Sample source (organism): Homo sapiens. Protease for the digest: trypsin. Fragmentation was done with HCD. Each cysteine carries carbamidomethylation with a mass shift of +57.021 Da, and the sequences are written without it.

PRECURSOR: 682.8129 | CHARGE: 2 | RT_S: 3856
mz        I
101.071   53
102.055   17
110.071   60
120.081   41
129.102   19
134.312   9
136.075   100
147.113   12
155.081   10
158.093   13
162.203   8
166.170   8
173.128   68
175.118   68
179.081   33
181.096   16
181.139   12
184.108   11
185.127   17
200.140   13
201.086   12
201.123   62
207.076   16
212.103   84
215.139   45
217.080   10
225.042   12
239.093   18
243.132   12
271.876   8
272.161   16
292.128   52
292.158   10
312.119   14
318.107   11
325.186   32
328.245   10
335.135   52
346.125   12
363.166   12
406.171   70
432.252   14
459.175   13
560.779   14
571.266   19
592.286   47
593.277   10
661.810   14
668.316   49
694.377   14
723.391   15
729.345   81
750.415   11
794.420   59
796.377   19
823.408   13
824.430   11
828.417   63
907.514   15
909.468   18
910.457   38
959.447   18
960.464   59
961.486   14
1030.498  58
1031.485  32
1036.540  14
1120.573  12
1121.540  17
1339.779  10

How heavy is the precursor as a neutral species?
Take the m/z, subtract 1.00728, multiply what remains by 2, and you get 1363.611 Da.

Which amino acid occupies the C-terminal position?
R = arginine.

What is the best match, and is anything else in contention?
1. [Carbamyl]-YQAMVHCGSIR, 99%

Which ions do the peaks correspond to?
101.071 immonium Q
110.071 immonium H
136.075 immonium Y
158.093 y_1-NH3
175.118 y_1
179.081 a_1
207.076 b_1
318.107 b_2-NH3
335.135 b_2
406.171 b_3
432.252 y_4
571.266 y_10-NH3++
592.286 y_5
729.345 y_6
828.417 y_7
959.447 y_8
1030.498 y_9

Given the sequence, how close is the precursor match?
-0.9 ppm, based on a calculated m/z of 682.8135.

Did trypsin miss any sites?
None.